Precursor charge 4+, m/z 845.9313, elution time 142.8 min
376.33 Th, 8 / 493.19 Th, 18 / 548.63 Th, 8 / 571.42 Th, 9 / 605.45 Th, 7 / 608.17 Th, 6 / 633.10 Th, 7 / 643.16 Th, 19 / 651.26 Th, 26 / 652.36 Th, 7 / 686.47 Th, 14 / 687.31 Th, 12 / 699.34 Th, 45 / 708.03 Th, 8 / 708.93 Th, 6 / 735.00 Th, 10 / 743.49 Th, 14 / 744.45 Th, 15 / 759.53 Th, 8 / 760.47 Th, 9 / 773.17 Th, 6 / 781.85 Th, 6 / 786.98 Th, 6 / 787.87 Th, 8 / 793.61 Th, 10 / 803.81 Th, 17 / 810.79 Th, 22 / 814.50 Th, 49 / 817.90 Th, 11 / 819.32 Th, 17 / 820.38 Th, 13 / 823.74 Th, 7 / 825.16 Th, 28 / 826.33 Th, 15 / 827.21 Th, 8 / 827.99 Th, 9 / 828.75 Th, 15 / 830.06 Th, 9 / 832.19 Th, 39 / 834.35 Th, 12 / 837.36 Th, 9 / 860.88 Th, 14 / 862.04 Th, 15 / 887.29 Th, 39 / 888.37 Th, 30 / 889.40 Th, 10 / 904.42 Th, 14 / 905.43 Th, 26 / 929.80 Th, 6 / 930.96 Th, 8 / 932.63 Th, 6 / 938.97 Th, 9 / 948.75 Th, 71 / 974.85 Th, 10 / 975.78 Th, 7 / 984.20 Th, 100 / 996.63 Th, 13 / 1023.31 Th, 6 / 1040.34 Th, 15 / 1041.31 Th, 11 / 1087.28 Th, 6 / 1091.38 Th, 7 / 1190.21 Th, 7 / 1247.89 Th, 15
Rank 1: (tmt)-DLLSTQPSETLASSDSFASTQPTHSWK(tmt) via the M+1 peak (55%); else (tmt)-DLLSTQPSETLASSDSFASTQ(deam)PTHSWK(tmt) (25%); else something else (20%)
A deamidated peptide is hard to tell from a heavier isotope of the unmodified one.
Measured neutral mass: 3379.696 Da (M+1 peak)
Fragment matches, assuming the first:
376.33 Th, 8 = n/a / 493.19 Th, 18 = n/a / 548.63 Th, 8 = n/a / 571.42 Th, 9 = n/a / 605.45 Th, 7 = n/a / 608.17 Th, 6 = n/a / 633.10 Th, 7 = n/a / 643.16 Th, 19 = n/a / 651.26 Th, 26 = n/a / 652.36 Th, 7 = n/a / 686.47 Th, 14 = n/a / 687.31 Th, 12 = n/a / 699.34 Th, 45 = n/a / 708.03 Th, 8 = n/a / 708.93 Th, 6 = n/a / 735.00 Th, 10 = n/a / 743.49 Th, 14 = n/a / 744.45 Th, 15 = n/a / 759.53 Th, 8 = n/a / 760.47 Th, 9 = n/a / 773.17 Th, 6 = n/a / 781.85 Th, 6 = n/a / 786.98 Th, 6 = b13 2+ / 787.87 Th, 8 = n/a / 793.61 Th, 10 = n/a / 803.81 Th, 17 = n/a / 810.79 Th, 22 = n/a / 814.50 Th, 49 = n/a / 817.90 Th, 11 = n/a / 819.32 Th, 17 = n/a / 820.38 Th, 13 = n/a / 823.74 Th, 7 = n/a / 825.16 Th, 28 = n/a / 826.33 Th, 15 = n/a / 827.21 Th, 8 = n/a / 827.99 Th, 9 = n/a / 828.75 Th, 15 = n/a / 830.06 Th, 9 = n/a / 832.19 Th, 39 = n/a / 834.35 Th, 12 = n/a / 837.36 Th, 9 = n/a / 860.88 Th, 14 = y13 2+ / 862.04 Th, 15 = n/a / 887.29 Th, 39 = y5 or b6 / 888.37 Th, 30 = n/a / 889.40 Th, 10 = n/a / 904.42 Th, 14 = y14 2+ / 905.43 Th, 26 = n/a / 929.80 Th, 6 = n/a / 930.96 Th, 8 = n/a / 932.63 Th, 6 = n/a / 938.97 Th, 9 = n/a / 948.75 Th, 71 = n/a / 974.85 Th, 10 = n/a / 975.78 Th, 7 = n/a / 984.20 Th, 100 = y6 or b7 / 996.63 Th, 13 = n/a / 1023.31 Th, 6 = n/a / 1040.34 Th, 15 = b18 2+ or y17 2+ / 1041.31 Th, 11 = n/a / 1087.28 Th, 6 = n/a / 1091.38 Th, 7 = n/a / 1190.21 Th, 7 = n/a / 1247.89 Th, 15 = n/a

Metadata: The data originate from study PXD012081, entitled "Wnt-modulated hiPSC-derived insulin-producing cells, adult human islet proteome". Taxonomy: Homo sapiens. Sample conditions: run type: fraction series; material: hiPSC-derived pancreatic endocrine cells and adult pancreatic islets (mixed in TMT pool); extract: basic pH reversed-phase peptide fraction. Digestion: trypsin. Instrument = Orbitrap Fusion; fragmentation = CID. Fragment masses are of low resolution, good to about 0.5 m/z.